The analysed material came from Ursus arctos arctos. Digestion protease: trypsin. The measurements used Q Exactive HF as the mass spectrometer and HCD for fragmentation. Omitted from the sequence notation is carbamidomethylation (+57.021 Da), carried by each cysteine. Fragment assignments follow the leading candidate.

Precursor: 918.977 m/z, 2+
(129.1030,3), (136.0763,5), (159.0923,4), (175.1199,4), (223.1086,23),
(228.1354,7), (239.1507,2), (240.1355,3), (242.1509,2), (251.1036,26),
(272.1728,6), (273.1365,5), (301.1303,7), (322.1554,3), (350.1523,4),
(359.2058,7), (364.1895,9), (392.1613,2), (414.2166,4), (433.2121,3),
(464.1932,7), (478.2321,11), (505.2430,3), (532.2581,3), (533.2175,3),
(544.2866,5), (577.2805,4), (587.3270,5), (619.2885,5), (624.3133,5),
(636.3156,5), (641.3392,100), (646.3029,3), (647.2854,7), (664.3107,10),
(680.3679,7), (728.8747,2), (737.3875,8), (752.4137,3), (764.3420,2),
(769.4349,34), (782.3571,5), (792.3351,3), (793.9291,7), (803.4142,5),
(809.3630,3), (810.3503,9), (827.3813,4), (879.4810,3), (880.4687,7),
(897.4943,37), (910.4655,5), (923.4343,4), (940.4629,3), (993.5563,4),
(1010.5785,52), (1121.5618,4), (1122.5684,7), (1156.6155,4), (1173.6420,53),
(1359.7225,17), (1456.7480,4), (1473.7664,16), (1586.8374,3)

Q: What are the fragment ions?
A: 175.12 [y_1 +R], 272.17 [y_2 +P], 359.21 [y_3 +S], 544.29 [y_5 +GQ], 641.34 [y_6 +P], 769.43 [y_7 +K], 897.49 [y_8 +Q], 1010.58 [y_9 +L], 1173.64 [y_10 +Y], 587.33 [y_10(2+)], 1359.72 [y_11 +W], 680.37 [y_11(2+)], 1473.77 [y_12 +N], 737.39 [y_12(2+)], 1586.84 [y_13 +L], 793.93 [y_13(2+)], 251.10 [b_2 +SY], 364.19 [b_3 +L], 478.23 [b_4 +N], 664.31 [b_5 +W], 827.38 [b_6 +Y], 940.46 [b_7 +L], 624.31 [y_6-NH3], 752.41 [y_7-NH3], 879.48 [y_8-H2O], 880.47 [y_8-NH3], 993.56 [y_9-NH3], 1156.62 [y_10-NH3], 1456.75 [y_12-NH3], 728.87 [y_12-NH3(2+)], 646.30 [b_5-H2O], 647.29 [b_5-NH3], 809.36 [b_6-H2O], 810.35 [b_6-NH3], 923.43 [b_7-NH3], 223.11 [a_2], 636.32 [a_5], 910.47 [parent-NH3(2+)], 228.14 [internal LN], 242.15 [internal LQ], 273.14 [internal NW-CO], 301.13 [internal NW], 322.16 [internal WY-CO], 350.15 [internal WY], 414.22 [internal LNW], 464.19 [internal NWY], 577.28 [internal YLNW], 136.08 [Imm-Y], 159.09 [Imm-W]

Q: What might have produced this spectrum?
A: SYLNWYLQKPGQSPR (very high)

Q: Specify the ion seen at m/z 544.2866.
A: The annotation at m/z 544.2866 is y_5, which stands for the last 5 residues (GQSPR), charge 1+.

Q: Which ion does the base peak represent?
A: The signal at m/z 641.3392 is annotated y_6: the last 6 residues (PGQSPR), charge 1+.

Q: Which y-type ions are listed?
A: y1, y2, y3, y5, y6, y7, y8, y9, y10, y11, y12 and y13.